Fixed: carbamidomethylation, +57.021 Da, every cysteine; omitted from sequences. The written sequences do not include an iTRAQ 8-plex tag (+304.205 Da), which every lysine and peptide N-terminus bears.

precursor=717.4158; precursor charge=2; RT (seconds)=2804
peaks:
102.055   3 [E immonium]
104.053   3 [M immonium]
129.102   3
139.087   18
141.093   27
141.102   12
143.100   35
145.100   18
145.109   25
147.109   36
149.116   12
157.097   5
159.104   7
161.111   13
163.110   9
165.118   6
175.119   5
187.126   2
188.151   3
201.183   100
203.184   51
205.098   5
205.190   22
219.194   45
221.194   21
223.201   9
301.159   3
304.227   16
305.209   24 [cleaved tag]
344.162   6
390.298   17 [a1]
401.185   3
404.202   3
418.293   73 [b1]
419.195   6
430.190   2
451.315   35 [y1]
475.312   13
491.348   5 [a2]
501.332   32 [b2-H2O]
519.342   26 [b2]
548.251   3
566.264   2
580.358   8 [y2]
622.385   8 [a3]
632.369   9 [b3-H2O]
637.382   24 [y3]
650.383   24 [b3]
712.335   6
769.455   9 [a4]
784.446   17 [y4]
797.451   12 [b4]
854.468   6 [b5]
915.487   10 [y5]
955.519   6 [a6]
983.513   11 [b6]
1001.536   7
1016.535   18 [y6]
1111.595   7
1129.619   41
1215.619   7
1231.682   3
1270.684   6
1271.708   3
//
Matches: {"LTMFGEK": 0.99}
Chemical formula: C51[13C]14H108N14[15N]2O17S | Monoisotopic mass: 1432.8209 Da | Share of listed intensity explained: 38% | Order not fixed by the main ion series: none

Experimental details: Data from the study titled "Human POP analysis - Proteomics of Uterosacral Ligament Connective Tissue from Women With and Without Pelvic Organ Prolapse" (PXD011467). The sample under study is from Homo sapiens. Conditions of this sample: material: uterosacral ligament connective tissue. The proteins underwent trypsin digestion. Acquisition instrument: Q Exactive.